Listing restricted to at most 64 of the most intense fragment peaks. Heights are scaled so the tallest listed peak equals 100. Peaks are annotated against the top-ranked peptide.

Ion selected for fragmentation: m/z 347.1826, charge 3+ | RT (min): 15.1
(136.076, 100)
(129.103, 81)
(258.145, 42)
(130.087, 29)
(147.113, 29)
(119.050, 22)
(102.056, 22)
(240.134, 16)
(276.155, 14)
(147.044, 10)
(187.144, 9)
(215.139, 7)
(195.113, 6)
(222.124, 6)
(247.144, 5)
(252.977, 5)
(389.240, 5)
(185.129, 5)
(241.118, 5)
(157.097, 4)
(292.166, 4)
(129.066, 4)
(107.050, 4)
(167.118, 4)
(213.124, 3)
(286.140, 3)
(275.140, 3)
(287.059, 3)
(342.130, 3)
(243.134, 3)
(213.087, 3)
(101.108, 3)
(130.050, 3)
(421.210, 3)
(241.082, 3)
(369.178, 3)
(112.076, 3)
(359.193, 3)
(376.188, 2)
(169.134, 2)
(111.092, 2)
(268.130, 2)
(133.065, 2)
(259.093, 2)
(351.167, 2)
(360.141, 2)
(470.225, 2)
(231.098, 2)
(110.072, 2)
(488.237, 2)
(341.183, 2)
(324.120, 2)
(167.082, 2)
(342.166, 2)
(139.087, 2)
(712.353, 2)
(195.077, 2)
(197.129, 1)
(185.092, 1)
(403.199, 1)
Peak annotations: 101.108 [imm(K)], 102.056 [a1], 129.103 [y1-H2O], 130.087 [y1-NH3], 136.076 [imm(Y)], 147.113 [y1], 213.087 [int TE-H2O], 215.139 [int LE-CO], 231.098 [int TE], 240.134 [b2-H2O], 241.118 [b2-NH3], 243.134 [int LE], 258.145 [b2], 276.155 [y2], 342.166 [b3-NH3], 359.193 [b3], 389.240 [y3], 470.225 [b4-H2O], 488.237 [b4]
Peptide: EKTEYLEK
Estimated probability: 0.99
Close rivals: none in contention
Modifications: none | Precursor mass error: +2.5 ppm | Share of listed intensity explained: 70% | Bonds covered: 6 of 7 | Protein match: Structural maintenance of chromosomes protein 5 (Smc5, Q8CG46) | Measured neutral mass: 1038.526 Da

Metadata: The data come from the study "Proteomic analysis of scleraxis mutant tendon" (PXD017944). Taxon: Mus musculus. The study asks how the tendon lineage factor scleraxis modulates tendon cell activity during growth. Plantaris tendons from wild type and scleraxis mutant mice were collected after 7 and 14 days of mechanical overload (n=4 per group) and analysed by label-free proteomics. Experimental condition: material: plantaris tendon; genotype: wild type; treatment: mechanical overload; time: 7 days overload; extract: 4 M guanidine-HCl soluble fraction. Proteins were cut into peptides with trypsin. Data were collected on Q Exactive.